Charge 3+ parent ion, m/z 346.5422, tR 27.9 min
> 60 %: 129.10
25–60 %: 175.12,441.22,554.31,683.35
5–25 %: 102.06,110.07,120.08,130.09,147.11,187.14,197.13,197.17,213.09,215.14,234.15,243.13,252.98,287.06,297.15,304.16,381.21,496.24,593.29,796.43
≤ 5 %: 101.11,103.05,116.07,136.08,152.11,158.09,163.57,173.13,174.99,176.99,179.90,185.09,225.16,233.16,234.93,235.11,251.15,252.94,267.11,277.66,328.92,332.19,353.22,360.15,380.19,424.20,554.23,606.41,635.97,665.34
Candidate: LKLEIHER (98%)
Modified residues: none; Molecular formula: C46H80N14O13; Calculated monoisotopic mass: 1036.6029 Da; Matched intensity: 49%; Bonds covered: 6 of 7; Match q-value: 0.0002; Source protein: Cell division protein ZapB (FUT82_02840, A0A0B7GXT1)
Annotated peaks: 101.11 = imm K | 102.06 = imm E | 110.07 = imm H | 158.09 = y(1)-NH3 | 175.12 = y(1) | 215.14 = int. LE-CO | 225.16 = b(2)-NH3 | 234.15 = b(4)-NH3++ | 243.13 = int. LE | 251.15 = int. IH | 267.11 = int. HE | 277.66 = y(4)++ | 304.16 = y(2) | 380.19 = int. EIH | 424.20 = y(3)-NH3 | 441.22 = y(3) | 554.31 = y(4) | 665.34 = y(5)-H2O | 683.35 = y(5) | 796.43 = y(6)

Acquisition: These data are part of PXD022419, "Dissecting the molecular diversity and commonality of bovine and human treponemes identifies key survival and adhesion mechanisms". The sample: material: cell pellet. The proteins were cleaved with trypsin. The measurements were made on Q Exactive.